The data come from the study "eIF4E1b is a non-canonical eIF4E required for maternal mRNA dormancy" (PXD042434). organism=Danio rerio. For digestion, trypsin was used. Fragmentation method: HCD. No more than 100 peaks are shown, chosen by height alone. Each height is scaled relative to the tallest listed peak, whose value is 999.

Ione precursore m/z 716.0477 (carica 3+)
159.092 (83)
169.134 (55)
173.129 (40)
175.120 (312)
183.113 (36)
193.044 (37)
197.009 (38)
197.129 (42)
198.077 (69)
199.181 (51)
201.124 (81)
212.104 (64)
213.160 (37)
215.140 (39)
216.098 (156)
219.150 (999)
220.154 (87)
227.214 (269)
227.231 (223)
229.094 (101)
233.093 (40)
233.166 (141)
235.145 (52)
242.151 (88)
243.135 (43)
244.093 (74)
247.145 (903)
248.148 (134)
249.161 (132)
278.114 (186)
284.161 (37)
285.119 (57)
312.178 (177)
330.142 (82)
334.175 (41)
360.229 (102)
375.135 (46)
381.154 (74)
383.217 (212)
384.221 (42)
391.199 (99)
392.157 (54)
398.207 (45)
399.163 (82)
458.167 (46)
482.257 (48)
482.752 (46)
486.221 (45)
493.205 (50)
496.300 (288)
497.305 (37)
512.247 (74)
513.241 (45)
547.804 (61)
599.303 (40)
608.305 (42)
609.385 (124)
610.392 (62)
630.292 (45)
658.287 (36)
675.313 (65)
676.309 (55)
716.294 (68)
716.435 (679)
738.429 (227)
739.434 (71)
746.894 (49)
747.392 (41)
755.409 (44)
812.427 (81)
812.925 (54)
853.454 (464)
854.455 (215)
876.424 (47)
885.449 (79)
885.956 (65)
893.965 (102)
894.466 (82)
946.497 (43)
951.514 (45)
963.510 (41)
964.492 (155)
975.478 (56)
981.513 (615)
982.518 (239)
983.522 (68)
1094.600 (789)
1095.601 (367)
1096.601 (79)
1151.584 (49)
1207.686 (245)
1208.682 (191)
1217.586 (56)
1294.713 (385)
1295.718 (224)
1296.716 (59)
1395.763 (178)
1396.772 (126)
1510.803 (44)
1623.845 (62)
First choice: VFIYNNTSIIQDEILAHR
Certainty: near certain
Alternatives: nothing close
Elemental formula: C97H152N26O29; Precursor error: -0.3 ppm; Explained intensity: 76%; Bond coverage: 16 of 17; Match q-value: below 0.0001; Source protein: DNA-directed RNA polymerases I and III subunit RPAC1 (polr1c, Q6PHE7); Position in protein: 93-110; Neutral mass: 2145.121 Da
Peak assignments: 175.12 = y(1); 312.18 = y(2); 383.22 = y(3); 496.30 = y(4); 609.39 = y(5); 738.43 = y(6); 853.45 = y(7); 981.51 = y(8); 1094.60 = y(9); 547.80 = y(9)^2; 1207.69 = y(10); 1294.71 = y(11); 1395.76 = y(12); 755.41 = y(13)^2; 1623.85 = y(14); 812.43 = y(14)^2; 893.97 = y(15)^2; 247.15 = b(2); 360.23 = b(3); 963.51 = y(8)-18; 964.49 = y(8)-17; 482.26 = y(8)-18^2; 482.75 = y(8)-17^2; 746.89 = y(13)-17^2; 885.45 = y(15)-17^2; 219.15 = a(2); 173.13 = internal-SI-28; 183.11 = internal-SI-18; 201.12 = internal-SI; 215.14 = internal-EI-28; 216.10 = internal-NT; 229.09 = internal-NN; 242.15 = internal-IQ; 243.14 = internal-EI; 244.09 = internal-QD; 278.11 = internal-YN; 330.14 = internal-NNT; 391.20 = internal-IYN; 392.16 = internal-YNN; 486.22 = internal-IQDE; 493.21 = internal-YNNT; 220.15 = a(2) M+1; 248.15 = b(2) M+1; 384.22 = y(3) M+1; 497.31 = y(4) M+1; 610.39 = y(5) M+1; 739.43 = y(6) M+1; 747.39 = y(13)-17^2 M+1; 812.93 = y(14)^2 M+1; 854.46 = y(7) M+1; 885.96 = y(15)-17^2 M+1; 894.47 = y(15)^2 M+1; 982.52 = y(8) M+1; 983.52 = y(8) M+2; 1095.60 = y(9) M+1; 1096.60 = y(9) M+2; 1208.68 = y(10) M+1; 1295.72 = y(11) M+1; 1296.72 = y(11) M+2; 1396.77 = y(12) M+1